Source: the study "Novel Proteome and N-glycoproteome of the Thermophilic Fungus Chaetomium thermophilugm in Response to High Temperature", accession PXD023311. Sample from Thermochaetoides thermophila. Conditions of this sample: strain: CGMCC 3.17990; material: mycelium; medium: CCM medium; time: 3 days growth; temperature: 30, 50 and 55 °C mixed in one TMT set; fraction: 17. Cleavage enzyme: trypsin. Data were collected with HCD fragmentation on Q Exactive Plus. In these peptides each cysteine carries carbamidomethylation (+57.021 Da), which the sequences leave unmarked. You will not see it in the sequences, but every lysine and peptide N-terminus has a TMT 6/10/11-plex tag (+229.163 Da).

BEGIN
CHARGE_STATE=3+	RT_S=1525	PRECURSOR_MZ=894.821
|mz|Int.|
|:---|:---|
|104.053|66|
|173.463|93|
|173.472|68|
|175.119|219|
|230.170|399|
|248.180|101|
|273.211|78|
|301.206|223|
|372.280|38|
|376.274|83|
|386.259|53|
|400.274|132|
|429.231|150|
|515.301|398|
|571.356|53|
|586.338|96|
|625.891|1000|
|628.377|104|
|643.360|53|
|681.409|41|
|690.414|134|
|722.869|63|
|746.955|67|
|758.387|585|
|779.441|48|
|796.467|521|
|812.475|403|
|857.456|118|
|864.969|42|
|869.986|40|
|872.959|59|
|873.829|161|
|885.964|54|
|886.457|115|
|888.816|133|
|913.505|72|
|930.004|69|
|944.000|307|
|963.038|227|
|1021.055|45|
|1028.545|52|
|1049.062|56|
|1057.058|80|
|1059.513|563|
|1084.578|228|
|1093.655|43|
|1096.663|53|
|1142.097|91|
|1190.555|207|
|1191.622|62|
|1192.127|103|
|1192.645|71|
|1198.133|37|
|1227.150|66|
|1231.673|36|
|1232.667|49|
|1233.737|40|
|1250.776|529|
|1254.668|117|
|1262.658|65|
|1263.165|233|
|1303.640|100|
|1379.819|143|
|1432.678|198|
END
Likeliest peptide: AVDAGDVSDMLEPKPAGPSVLR, 0.99
Elemental formula: C111[13C]8H198N28[15N]2O37S
Matched intensity: 80%
Bond coverage: 17 of 21
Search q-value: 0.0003
Protein's organism: Chaetomium thermophilum
Neutral mass: 2681.441 Da
Interpreted peaks: 104.053 [imm. M], 175.119 [y1], 230.170 [whole tag], 273.211 [a1], 301.206 [b1], 372.280 [a2], 400.274 [b2], 515.301 [b3], 571.356 [y5], 586.338 [b4], 625.891 [y10++], 628.377 [y6], 643.360 [b5], 681.409 [y7-H2O], 690.414 [y11++], 746.955 [y12++], 758.387 [b6], 779.441 [y8-NH3], 796.467 [y8], 812.475 [y13++], 857.456 [b7], 869.986 [y14++], 888.816 [parent-H2O+++], 913.505 [y15++], 944.000 [b14++], 963.038 [y16++], 1049.062 [y18++], 1059.513 [b9], 1084.578 [y19++], 1142.097 [y20++], 1190.555 [b10], 1191.622 [y21++], 1192.127 [y21++ 13C], 1198.133 [b20++], 1250.776 [y10], 1254.668 [b21++], 1303.640 [b11], 1379.819 [y11], 1432.678 [b12]